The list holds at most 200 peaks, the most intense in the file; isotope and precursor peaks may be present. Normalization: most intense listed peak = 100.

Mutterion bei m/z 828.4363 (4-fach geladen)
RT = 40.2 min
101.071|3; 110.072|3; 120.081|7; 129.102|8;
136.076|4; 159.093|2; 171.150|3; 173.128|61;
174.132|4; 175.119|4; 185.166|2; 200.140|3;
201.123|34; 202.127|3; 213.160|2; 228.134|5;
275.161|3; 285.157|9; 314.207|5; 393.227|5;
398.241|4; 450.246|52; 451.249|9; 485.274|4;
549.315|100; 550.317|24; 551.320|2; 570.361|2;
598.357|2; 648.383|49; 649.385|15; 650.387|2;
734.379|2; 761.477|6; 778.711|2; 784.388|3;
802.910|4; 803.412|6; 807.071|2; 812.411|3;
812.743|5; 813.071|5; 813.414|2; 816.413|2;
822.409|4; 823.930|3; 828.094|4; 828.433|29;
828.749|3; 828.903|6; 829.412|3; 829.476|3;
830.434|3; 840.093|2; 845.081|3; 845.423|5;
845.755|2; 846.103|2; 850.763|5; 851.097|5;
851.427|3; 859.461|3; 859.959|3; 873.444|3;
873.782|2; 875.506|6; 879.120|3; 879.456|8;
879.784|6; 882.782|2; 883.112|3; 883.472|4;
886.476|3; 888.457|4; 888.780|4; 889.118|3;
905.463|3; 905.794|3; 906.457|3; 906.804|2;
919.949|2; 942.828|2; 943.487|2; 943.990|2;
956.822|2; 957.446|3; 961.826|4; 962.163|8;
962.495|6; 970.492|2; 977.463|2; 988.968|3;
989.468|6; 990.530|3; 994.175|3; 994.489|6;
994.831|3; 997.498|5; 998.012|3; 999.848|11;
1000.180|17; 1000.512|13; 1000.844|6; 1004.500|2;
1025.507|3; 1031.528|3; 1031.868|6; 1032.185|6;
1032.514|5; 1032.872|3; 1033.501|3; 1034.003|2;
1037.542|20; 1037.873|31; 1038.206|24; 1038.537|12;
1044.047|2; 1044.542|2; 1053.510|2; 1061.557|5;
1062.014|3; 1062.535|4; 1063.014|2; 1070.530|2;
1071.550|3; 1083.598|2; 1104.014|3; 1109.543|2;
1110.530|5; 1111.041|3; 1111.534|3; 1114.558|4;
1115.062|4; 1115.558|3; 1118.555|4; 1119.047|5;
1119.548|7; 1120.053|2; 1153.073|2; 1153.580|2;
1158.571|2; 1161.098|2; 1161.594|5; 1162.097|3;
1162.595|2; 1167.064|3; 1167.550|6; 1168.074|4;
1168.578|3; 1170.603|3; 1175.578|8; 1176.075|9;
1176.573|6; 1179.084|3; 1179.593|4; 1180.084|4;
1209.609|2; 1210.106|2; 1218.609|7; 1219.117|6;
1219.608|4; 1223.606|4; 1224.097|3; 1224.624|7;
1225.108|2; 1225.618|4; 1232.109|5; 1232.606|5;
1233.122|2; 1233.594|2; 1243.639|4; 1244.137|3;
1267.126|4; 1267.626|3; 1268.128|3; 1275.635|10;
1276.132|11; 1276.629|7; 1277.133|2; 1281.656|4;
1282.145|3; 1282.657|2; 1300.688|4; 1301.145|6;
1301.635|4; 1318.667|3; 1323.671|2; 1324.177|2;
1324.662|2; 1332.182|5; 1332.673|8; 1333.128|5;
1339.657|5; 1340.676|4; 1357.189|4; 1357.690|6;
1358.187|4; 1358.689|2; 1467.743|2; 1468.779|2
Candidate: TVINGIIDKESFFEIHKDYADNLVVGFAR
Assignment confidence: 0.99
Cleavages seen: 22 of 28
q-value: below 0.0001
Protein: Propionyl-CoA carboxylase beta chain (Celly_2421, F0RHH2)
Organism: Cellulophaga lytica
Precursor neutral mass: 3309.716 Da
Identified fragments:
* 110.072 = H immonium
* 120.081 = F immonium
* 136.076 = Y immonium
* 173.128 = a(2)
* 174.132 = a(2) M+1
* 175.119 = y(1)
* 185.166 = int VI-28
* 200.140 = int IN-28
* 201.123 = b(2)
* 202.127 = b(2) M+1
* 213.160 = int VI
* 228.134 = int IN
* 275.161 = y(5)(2+)
* 285.157 = int ING
* 314.207 = b(3)
* 393.227 = y(3)
* 398.241 = int INGI
* 450.246 = y(4)
* 451.249 = y(4) M+1
* 485.274 = b(5)
* 549.315 = y(5)
* 550.317 = y(5) M+1
* 551.320 = y(5) M+2
* 570.361 = a(6)
* 598.357 = b(6)
* 648.383 = y(6)
* 649.385 = y(6) M+1
* 650.387 = y(6) M+2
* 734.379 = y(13)(2+)
* 761.477 = y(7)
* 802.910 = y(14)(2+)
* 803.412 = y(14)(2+) M+1
* 823.930 = p-18(4+)
* 828.433 = p(4+)
* 850.763 = b(22)(3+)
* 851.097 = b(22)(3+) M+1
* 851.427 = b(22)(3+) M+2
* 859.461 = y(15)(2+)
* 859.959 = y(15)(2+) M+1
* 875.506 = y(8)
* 888.457 = b(23)(3+)
* 942.828 = y(24)(3+)
* 961.826 = y(25)(3+)
* 962.163 = y(25)(3+) M+1
* 962.495 = y(25)(3+) M+2
* 990.530 = y(9)
* 997.498 = y(17)(2+)
* 999.848 = y(26)(3+)
* 1000.180 = y(26)(3+) M+1
* 1000.512 = y(26)(3+) M+2
* 1000.844 = y(26)(3+) M+3
* 1037.542 = y(27)(3+)
* 1037.873 = y(27)(3+) M+1
* 1038.206 = y(27)(3+) M+2
* 1038.537 = y(27)(3+) M+3
* 1044.047 = b(18)(2+)
* 1044.542 = b(18)(2+) M+1
* 1061.557 = y(10)
* 1062.535 = y(18)-17(2+)
* 1083.598 = b(10)
* 1114.558 = y(19)(2+)
* 1115.062 = y(19)(2+) M+1
* 1115.558 = y(19)(2+) M+2
* 1161.098 = b(20)(2+)
* 1161.594 = b(20)(2+) M+1
* 1162.097 = b(20)(2+) M+2
* 1162.595 = b(20)(2+) M+3
* 1179.084 = y(20)(2+)
* 1179.593 = y(20)(2+) M+1
* 1209.609 = b(21)-18(2+)
* 1210.106 = b(21)-18(2+) M+1
* 1218.609 = b(21)(2+)
* 1219.117 = b(21)(2+) M+1
* 1224.624 = y(11)
* 1225.618 = y(11) M+1
* 1267.126 = b(22)-17(2+)
* 1267.626 = b(22)-17(2+) M+1
* 1268.128 = b(22)-17(2+) M+2
* 1275.635 = b(22)(2+)
* 1276.132 = b(22)(2+) M+1
* 1276.629 = b(22)(2+) M+2
* 1277.133 = b(22)(2+) M+3
* 1300.688 = b(12)-17
* 1323.671 = b(23)-17(2+)
* 1324.177 = b(23)-17(2+) M+1
* 1332.182 = b(23)(2+)
* 1332.673 = b(23)(2+) M+1
* 1339.657 = y(12)
* 1357.189 = y(23)(2+)
* 1357.690 = y(23)(2+) M+1
* 1358.187 = y(23)(2+) M+2
* 1358.689 = y(23)(2+) M+3
* 1467.743 = y(13)

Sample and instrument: Species listed for the study: Cellulophaga lytica and Pseudosulfitobacter pseudonitzschiae. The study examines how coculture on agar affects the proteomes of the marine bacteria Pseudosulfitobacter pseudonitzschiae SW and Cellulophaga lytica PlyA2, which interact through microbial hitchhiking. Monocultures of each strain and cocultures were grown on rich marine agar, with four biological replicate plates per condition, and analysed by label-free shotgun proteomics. Conditions of this sample: material: cells from agar colonies; medium: RMAR agar (1.2% agar). Proteolysis was carried out with trypsin. Precursors were fragmented using HCD; instrument: Orbitrap Exploris 480.